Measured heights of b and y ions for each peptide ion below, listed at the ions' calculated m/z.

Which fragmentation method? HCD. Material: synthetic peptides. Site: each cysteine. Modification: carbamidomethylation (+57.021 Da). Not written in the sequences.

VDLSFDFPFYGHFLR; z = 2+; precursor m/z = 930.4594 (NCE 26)
peak 175.119 / 5 "y1"
peak 215.103 / 8 "b2"
peak 328.187 / 10 "b3"
peak 415.219 / 7 "b4"
peak 435.271 / 6 "y3"
peak 518.772 / 8 "y8^2+"
peak 572.330 / 3 "y4"
peak 592.306 / 13 "y9^2+"
peak 629.352 / 15 "y5"
peak 677.314 / 14 "b6"
peak 723.354 / 4 "y11^2+"
peak 766.870 / 11 "y12^2+"
peak 792.415 / 8 "y6"
peak 823.412 / 21 "y13^2+"
peak 824.383 / 7 "b7"
peak 880.925 / 5 "y14^2+"
peak 921.435 / 16 "b8"
peak 939.484 / 8 "y7"
peak 1036.536 / 100 "y8"
peak 1068.504 / 4 "b9"
peak 1183.605 / 40 "y9"
peak 1298.632 / 30 "y10"
peak 1445.700 / 15 "y11"
peak 1532.732 / 12 "y12"

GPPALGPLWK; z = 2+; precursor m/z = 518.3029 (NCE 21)
peak 147.113 / 5 "y1"
peak 155.081 / 39 "b2"
peak 252.134 / 7 "b3"
peak 323.171 / 11 "b4"
peak 333.192 / 5 "y2"
peak 436.255 / 29 "b5"
peak 441.266 / 15 "y8^2+"
peak 489.792 / 8 "y9^2+"
peak 493.277 / 7 "b6"
peak 543.329 / 8 "y4"
peak 600.350 / 38 "y5"
peak 703.414 / 4 "b8"
peak 713.434 / 15 "y6"
peak 784.472 / 11 "y7"
peak 881.524 / 100 "y8"
peak 889.493 / 5 "b9"

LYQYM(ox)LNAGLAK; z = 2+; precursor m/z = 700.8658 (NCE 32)
peak 147.113 / 24 "y1"
peak 218.150 / 40 "y2"
peak 277.155 / 45 "b2"
peak 331.234 / 12 "y3"
peak 388.255 / 42 "y4"
peak 405.213 / 36 "b3"
peak 417.231 / 6 "y8^2+"
peak 459.293 / 40 "y5"
peak 498.763 / 6 "y9^2+"
peak 562.792 / 4 "y10^2+"
peak 568.277 / 6 "b4"
peak 573.336 / 66 "y6"
peak 644.324 / 5 "y11^2+"
peak 686.420 / 74 "y7"
peak 715.312 / 3 "b5"
peak 828.396 / 2 "b6"
peak 833.455 / 56 "y8"
peak 996.518 / 100 "y9"
peak 1013.476 / 2 "b8"
peak 1124.577 / 39 "y10"
peak 1287.640 / 6 "y11"

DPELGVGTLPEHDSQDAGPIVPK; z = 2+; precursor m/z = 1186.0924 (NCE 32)
peak 147.113 / 10 "y1"
peak 213.087 / 11 "b2"
peak 244.166 / 100 "y2"
peak 342.130 / 49 "b3"
peak 343.234 / 21 "y3"
peak 455.214 / 18 "b4"
peak 512.235 / 44 "b5"
peak 553.371 / 9 "y5"
peak 610.392 / 11 "y6"
peak 611.304 / 35 "b6"
peak 668.325 / 10 "b7"
peak 681.429 / 20 "y7"
peak 745.368 / 10 "y14^2+"
peak 769.373 / 18 "b8"
peak 788.368 / 4 "b15^2+"
peak 796.456 / 4 "y8"
peak 801.910 / 3 "y15^2+"
peak 845.881 / 2 "b16^2+"
peak 852.434 / 4 "y16^2+"
peak 880.944 / 11 "y17^2+"
peak 882.457 / 14 "b9"
peak 909.911 / 11 "b18^2+"
peak 924.515 / 2 "y9"
peak 930.479 / 5 "y18^2+"
peak 958.437 / 6 "b19^2+"
peak 958.989 / 11 "y19^2+"
peak 1011.547 / 12 "y10"
peak 1014.979 / 8 "b20^2+"
peak 1064.513 / 5 "b21^2+"
peak 1080.053 / 3 "y21^2+"
peak 1126.574 / 8 "y11"
peak 1128.579 / 37 "y22^2+"
peak 1245.611 / 5 "b12"
peak 1263.633 / 11 "y12"
peak 1360.638 / 7 "b13"
peak 1392.675 / 3 "y13"
peak 1489.728 / 78 "y14"
peak 1575.729 / 7 "b15"
peak 1602.812 / 8 "y15"
peak 1690.755 / 7 "b16"
peak 1703.860 / 5 "y16"
peak 1760.881 / 17 "y17"
peak 1859.950 / 2 "y18"
peak 1916.971 / 7 "y19"

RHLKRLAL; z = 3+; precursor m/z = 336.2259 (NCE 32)
peak 132.102 / 34 "y1"
peak 147.587 / 47 "b2^2+"
peak 203.139 / 10 "y2"
peak 204.129 / 2 "b3^2+"
peak 268.177 / 21 "b4^2+"
peak 294.167 / 95 "b2"
peak 300.713 / 7 "y5^2+"
peak 346.227 / 68 "b5^2+"
peak 357.255 / 3 "y6^2+"
peak 402.769 / 19 "b6^2+"
peak 407.251 / 17 "b3"
peak 425.785 / 3 "y7^2+"
peak 438.288 / 15 "b7^2+"
peak 472.324 / 40 "y4"
peak 535.346 / 14 "b4"
peak 600.419 / 100 "y5"
peak 713.503 / 22 "y6"

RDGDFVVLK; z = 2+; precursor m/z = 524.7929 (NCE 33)
peak 147.113 / 48 "y1"
peak 260.197 / 43 "y2"
peak 272.135 / 2 "b2"
peak 345.664 / 7 "b6^2+"
peak 359.265 / 8 "y3"
peak 395.198 / 2 "b7^2+"
peak 444.184 / 28 "b4"
peak 591.252 / 48 "b5"
peak 605.402 / 4 "y5"
peak 690.321 / 100 "b6"
peak 789.389 / 99 "b7"
peak 892.477 / 3 "y8"
peak 902.473 / 28 "b8"

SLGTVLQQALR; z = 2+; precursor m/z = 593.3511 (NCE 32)
peak 175.119 / 11 "y1"
peak 201.123 / 35 "b2"
peak 258.145 / 16 "b3"
peak 288.203 / 7 "y2"
peak 308.182 / 1 "y5^2+"
peak 359.193 / 11 "b4"
peak 359.240 / 10 "y3"
peak 364.724 / 4 "y6^2+"
peak 414.259 / 2 "y7^2+"
peak 458.261 / 4 "b5"
peak 487.299 / 22 "y4"
peak 615.357 / 50 "y5"
peak 728.441 / 96 "y6"
peak 827.510 / 43 "y7"
peak 928.557 / 15 "y8"
peak 985.579 / 100 "y9"

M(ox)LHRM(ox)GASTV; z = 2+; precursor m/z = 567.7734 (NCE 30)
peak 110.071 / 14 "H immonium"
peak 118.086 / 13 "y1"
peak 219.134 / 53 "y2"
peak 261.127 / 18 "b2"
peak 306.166 / 14 "y3"
peak 351.165 / 2 "b5^2+"
peak 379.675 / 21 "b6^2+"
peak 398.186 / 36 "b3"
peak 415.194 / 100 "b7^2+"
peak 437.714 / 100 "y8^2+"
peak 458.710 / 99 "b8^2+"
peak 494.256 / 16 "y9^2+"
peak 509.234 / 63 "b9^2+"
peak 554.287 / 22 "b4"
peak 581.260 / 6 "y6"
peak 701.322 / 4 "b5"
peak 737.361 / 48 "y7"
peak 758.344 / 4 "b6"
peak 829.381 / 27 "b7"
peak 874.420 / 53 "y8"
peak 916.413 / 16 "b8"
peak 987.504 / 7 "y9"
peak 1017.460 / 3 "b9"

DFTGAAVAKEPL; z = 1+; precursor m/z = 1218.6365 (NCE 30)
peak 132.102 / 3 "y1"
peak 229.155 / 19 "y2"
peak 421.172 / 4 "b4"
peak 486.292 / 13 "y4"
peak 492.209 / 19 "b5"
peak 557.329 / 13 "y5"
peak 563.246 / 48 "b6"
peak 662.314 / 34 "b7"
peak 733.352 / 15 "b8"
peak 861.446 / 6 "b9"
peak 956.541 / 2 "y10"
peak 990.489 / 100 "b10"
peak 1087.542 / 3 "b11"

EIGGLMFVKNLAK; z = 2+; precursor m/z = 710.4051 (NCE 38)
peak 147.113 / 50 "y1"
peak 218.150 / 54 "y2"
peak 243.134 / 33 "b2"
peak 300.155 / 5 "b3"
peak 331.234 / 24 "y3"
peak 357.177 / 35 "b4"
peak 445.277 / 74 "y4"
peak 470.261 / 11 "b5"
peak 475.778 / 19 "y8^2+"
peak 532.320 / 4 "y9^2+"
peak 560.831 / 4 "y10^2+"
peak 573.372 / 100 "y5"
peak 589.342 / 19 "y11^2+"
peak 601.301 / 6 "b6"
peak 645.884 / 4 "y12^2+"
peak 672.440 / 64 "y6"
peak 748.370 / 4 "b7"
peak 819.509 / 96 "y7"
peak 847.438 / 27 "b8"
peak 950.549 / 73 "y8"
peak 1063.633 / 10 "y9"
peak 1089.576 / 8 "b10"
peak 1120.655 / 7 "y10"
peak 1177.676 / 59 "y11"

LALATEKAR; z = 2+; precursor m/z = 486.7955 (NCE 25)
peak 175.119 / 4 "y1"
peak 185.128 / 41 "b2"
peak 246.156 / 8 "y2"
peak 298.213 / 49 "b3"
peak 302.674 / 3 "y5^2+"
peak 338.193 / 12 "y6^2+"
peak 369.250 / 7 "b4"
peak 374.251 / 7 "y3"
peak 394.735 / 100 "y7^2+"
peak 430.253 / 48 "y8^2+"
peak 470.297 / 1 "b5"
peak 503.294 / 21 "y4"
peak 599.340 / 1 "b6"
peak 604.341 / 42 "y5"
peak 675.378 / 86 "y6"
peak 788.462 / 39 "y7"
peak 798.472 / 1 "b8"
peak 859.500 / 8 "y8"

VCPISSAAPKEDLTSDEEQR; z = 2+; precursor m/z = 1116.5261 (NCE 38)
peak 175.119 / 20 "y1"
peak 260.106 / 75 "b2"
peak 303.178 / 45 "y2"
peak 357.159 / 10 "b3"
peak 432.220 / 17 "y3"
peak 561.263 / 68 "y4"
peak 675.313 / 8 "y11^2+"
peak 676.290 / 9 "y5"
peak 723.839 / 21 "y12^2+"
peak 759.358 / 7 "y13^2+"
peak 763.322 / 14 "y6"
peak 864.369 / 24 "y7"
peak 881.908 / 11 "y16^2+"
peak 977.453 / 67 "y8"
peak 986.977 / 27 "y18^2+"
peak 1066.992 / 4 "y19^2+"
peak 1092.480 / 31 "y9"
peak 1221.523 / 25 "y10"
peak 1349.618 / 11 "y11"
peak 1446.671 / 100 "y12"
peak 1517.708 / 20 "y13"
peak 1588.745 / 9 "y14"
peak 1675.777 / 3 "y15"
peak 1762.809 / 5 "y16"